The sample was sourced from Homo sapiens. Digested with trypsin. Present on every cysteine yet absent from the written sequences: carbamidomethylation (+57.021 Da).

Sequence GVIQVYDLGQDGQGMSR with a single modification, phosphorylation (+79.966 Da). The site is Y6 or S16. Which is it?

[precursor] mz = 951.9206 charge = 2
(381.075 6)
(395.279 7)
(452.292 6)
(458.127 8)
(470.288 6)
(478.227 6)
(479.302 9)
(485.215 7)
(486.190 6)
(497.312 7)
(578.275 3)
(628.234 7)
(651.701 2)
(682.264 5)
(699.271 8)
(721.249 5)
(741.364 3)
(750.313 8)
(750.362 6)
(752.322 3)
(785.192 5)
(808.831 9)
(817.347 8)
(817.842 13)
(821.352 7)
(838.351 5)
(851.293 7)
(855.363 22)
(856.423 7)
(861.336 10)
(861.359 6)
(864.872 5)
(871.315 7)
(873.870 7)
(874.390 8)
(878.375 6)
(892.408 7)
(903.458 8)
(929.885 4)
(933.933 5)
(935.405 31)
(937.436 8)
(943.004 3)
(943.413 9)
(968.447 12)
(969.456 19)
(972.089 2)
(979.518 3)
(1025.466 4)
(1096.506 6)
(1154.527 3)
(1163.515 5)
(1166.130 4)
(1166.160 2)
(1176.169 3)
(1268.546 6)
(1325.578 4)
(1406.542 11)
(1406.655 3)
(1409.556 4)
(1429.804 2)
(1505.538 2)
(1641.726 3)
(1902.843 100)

GVIQVY[Phospho]DLGQDGQGMSR, with Y6 as the site. Checked against b7 at 855.363, y9 at 935.405 and b8 at 968.447: Y6 fits, no fit for S16.

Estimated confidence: very high, 99%
Fragment assignments: 1902.843 -> parent | 935.405 -> y9 | 855.363 -> b7 | 817.842 -> y14++ isotope | 968.447 -> b8 | 1406.542 -> y12 | 943.413 -> parent-NH3++ | 808.831 -> y14-NH3++ | 479.302 -> b5-H2O | 750.313 -> y7 | 817.347 -> y14++ | 497.312 -> b5 | 873.870 -> y15++ | 861.359 -> y8-NH3 | 1268.546 -> b11 | 878.375 -> y8 | 864.872 -> y15-H2O++ | 1163.515 -> y11 | 838.351 -> b7-NH3 | 1325.578 -> b12 | 1025.466 -> b9 | 578.275 -> y5 | 1641.726 -> b15